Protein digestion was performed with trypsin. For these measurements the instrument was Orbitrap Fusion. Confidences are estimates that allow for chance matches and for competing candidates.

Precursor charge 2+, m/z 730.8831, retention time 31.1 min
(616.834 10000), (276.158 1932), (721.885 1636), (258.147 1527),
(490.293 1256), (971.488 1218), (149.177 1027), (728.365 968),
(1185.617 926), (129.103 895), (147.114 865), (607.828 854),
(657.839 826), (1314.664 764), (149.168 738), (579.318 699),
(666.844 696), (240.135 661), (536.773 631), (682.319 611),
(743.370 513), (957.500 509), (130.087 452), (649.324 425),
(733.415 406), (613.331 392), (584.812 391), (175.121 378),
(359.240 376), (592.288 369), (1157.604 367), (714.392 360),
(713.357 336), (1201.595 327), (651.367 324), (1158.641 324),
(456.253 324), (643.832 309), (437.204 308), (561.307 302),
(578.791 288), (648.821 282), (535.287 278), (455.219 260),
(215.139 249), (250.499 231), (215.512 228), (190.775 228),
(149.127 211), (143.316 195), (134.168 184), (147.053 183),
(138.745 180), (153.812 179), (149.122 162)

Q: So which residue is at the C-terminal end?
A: That is lysine (K).

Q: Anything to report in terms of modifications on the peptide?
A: Negative.

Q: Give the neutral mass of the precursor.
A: Using (m/z − 1.00728) × 2, the mass is 1459.752 Da.

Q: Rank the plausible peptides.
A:
1) LDLRDDKDTIEK: 0.99

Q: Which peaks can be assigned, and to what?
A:
m/z 616.834: y10++
m/z 276.158: y2
m/z 721.885: prec-H2O++
m/z 258.147: y2-H2O
m/z 490.293: y4
m/z 971.488: b8
m/z 728.365: b6
m/z 1185.617: b10
m/z 129.103: y1-H2O
m/z 147.114: y1
m/z 607.828: y10-H2O++
m/z 657.839: b11++
m/z 1314.664: b11
m/z 536.773: b9++
m/z 130.087: y1-NH3
m/z 649.324: b11-NH3++
m/z 733.415: y6
m/z 613.331: b5
m/z 215.139: TI internal

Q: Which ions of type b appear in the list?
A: b5, b6, b8, b9, b10 and b11.

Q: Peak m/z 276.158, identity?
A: The ion observed at m/z 276.158 is y2. It represents the last 2 residues (EK), charge 1+.

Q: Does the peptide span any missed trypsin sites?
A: 2 missed: after R4 and K7.

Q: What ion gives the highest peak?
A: The ion y10++ gives the peak at m/z 616.834; it corresponds to the last 10 residues (LRDDKDTIEK), charge 2+.